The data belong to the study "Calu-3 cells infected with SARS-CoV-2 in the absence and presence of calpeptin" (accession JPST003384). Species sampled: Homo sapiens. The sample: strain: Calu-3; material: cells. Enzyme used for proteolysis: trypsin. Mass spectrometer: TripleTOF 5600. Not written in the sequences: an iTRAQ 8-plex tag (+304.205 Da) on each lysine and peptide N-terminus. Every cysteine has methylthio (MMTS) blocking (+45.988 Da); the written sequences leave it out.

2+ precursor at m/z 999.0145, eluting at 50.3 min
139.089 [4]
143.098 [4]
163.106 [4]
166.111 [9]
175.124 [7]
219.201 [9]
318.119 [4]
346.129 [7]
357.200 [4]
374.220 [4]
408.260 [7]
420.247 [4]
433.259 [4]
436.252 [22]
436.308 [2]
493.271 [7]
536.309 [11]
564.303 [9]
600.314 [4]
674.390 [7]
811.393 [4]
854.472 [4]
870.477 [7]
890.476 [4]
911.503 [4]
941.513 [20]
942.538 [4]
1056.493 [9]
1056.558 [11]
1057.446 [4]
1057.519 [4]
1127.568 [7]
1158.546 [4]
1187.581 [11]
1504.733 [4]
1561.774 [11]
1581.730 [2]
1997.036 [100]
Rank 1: MGAVFMDAPVSGGVGAAR, probability 90%
Mass error: -1.6 ppm
Matched intensity: 37%
Organism: Homo sapiens
Precursor neutral mass: 1996.014 Da
Peak labels: 374.220 y(4), 870.477 y(10), 941.513 y(11), 1056.558 y(12), 1187.581 y(13), 1504.733 y(16), 1561.774 y(17), 436.252 b(1), 493.271 b(2), 564.303 b(3), 1127.568 b(8), 408.260 a(1), 536.309 a(3)